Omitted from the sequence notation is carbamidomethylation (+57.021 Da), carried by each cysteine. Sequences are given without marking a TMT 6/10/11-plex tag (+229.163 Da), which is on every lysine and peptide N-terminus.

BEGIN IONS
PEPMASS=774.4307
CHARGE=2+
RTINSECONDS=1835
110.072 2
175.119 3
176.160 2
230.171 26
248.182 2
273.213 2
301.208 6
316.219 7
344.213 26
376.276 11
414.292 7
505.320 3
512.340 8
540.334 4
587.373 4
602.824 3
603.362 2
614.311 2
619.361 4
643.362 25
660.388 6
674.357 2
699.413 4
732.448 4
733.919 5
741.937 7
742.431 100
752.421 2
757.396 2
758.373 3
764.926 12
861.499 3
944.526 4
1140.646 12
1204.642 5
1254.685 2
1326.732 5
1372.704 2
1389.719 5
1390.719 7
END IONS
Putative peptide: NPVM[Oxidation]ELNEK
Estimated confidence: very high
Modifications: oxidation on M4
Error: +2.4 ppm
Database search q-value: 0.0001
Residues whose order the peaks leave open: P2-V3, M4-E5
Fragment assignments:
230.171,whole tag
316.219,a1+
344.213,b1+
376.276,y1+
505.320,y2+
512.340,a3+
540.334,b3+
602.824,y8++
619.361,y3+
732.448,y4+
742.431,precursor-CH4SO++
944.526,y6-CH4SO+
1140.646,y8-CH4SO+
1204.642,y8+

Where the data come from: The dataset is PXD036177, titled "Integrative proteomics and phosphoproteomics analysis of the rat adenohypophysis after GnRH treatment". The sample was prepared from Rattus norvegicus. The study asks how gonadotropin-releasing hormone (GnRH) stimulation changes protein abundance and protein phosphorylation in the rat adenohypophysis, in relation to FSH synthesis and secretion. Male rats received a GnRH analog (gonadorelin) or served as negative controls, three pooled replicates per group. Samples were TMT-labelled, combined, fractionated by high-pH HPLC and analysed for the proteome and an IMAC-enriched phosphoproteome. Conditions of this sample: material: adenohypophysis; multiplexed conditions: negative control and GnRH (gonadorelin) treated. Enzyme used for proteolysis: trypsin. Fragmentation by HCD; spectra measured on Q Exactive HF.